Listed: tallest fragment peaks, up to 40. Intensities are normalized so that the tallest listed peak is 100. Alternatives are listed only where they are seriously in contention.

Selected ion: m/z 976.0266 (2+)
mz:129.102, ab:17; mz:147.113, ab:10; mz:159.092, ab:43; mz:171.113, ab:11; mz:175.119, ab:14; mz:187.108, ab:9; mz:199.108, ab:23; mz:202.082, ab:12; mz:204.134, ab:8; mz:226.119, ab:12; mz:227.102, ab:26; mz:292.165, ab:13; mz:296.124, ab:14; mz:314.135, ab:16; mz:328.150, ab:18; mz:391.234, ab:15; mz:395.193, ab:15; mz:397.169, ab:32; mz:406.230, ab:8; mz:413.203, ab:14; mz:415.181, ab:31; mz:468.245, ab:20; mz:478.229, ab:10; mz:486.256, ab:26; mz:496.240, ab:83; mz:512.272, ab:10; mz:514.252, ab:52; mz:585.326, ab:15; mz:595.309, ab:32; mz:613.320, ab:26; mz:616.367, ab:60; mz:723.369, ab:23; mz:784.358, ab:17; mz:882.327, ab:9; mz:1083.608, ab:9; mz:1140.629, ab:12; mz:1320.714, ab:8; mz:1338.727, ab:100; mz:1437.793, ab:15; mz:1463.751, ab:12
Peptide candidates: {"TPESVVPTGPELQPLTSAK": "99%"}
Mods: none; Molecular formula: C86H143N21O30; Theoretical neutral mass: 1950.0310 Da; Explained intensity: 79%; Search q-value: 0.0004; Precursor neutral mass: 1950.039 Da
Peak labels:
* 1338.73 = y13+
* 496.24 = b5-H2O+
* 616.37 = y6+
* 514.25 = b5+
* 397.17 = b4-H2O+
* 595.31 = b6-H2O+
* 415.18 = b4+
* 227.10 = PE internal
* 486.26 = a5+
* 613.32 = b6+
* 199.11 = b2+
* 468.25 = PELQ internal
* 328.15 = b3+
* 129.10 = y1-H2O+
* 314.14 = PES internal
* 585.33 = a6+
* 1437.79 = y14+
* 413.20 = PESV internal
* 296.12 = PES-H2O internal
* 226.12 = QP internal
* 1140.63 = y11+
* 171.11 = a2+
* 147.11 = y1+
* 512.27 = PESVV internal
* 1083.61 = y10+
* 187.11 = SV internal
* 406.23 = y4+
* 1320.71 = y13-H2O+

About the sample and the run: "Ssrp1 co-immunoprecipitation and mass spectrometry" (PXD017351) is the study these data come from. Sampled organism(s): Mus musculus. The sample: strain: E14 embryonic stem cells; material: cells; treatment: bait: 3HA-Ssrp1; extract: anti-HA immunoprecipitation. The enzyme used for digestion was trypsin. Instrument and fragmentation method: Q Exactive, HCD.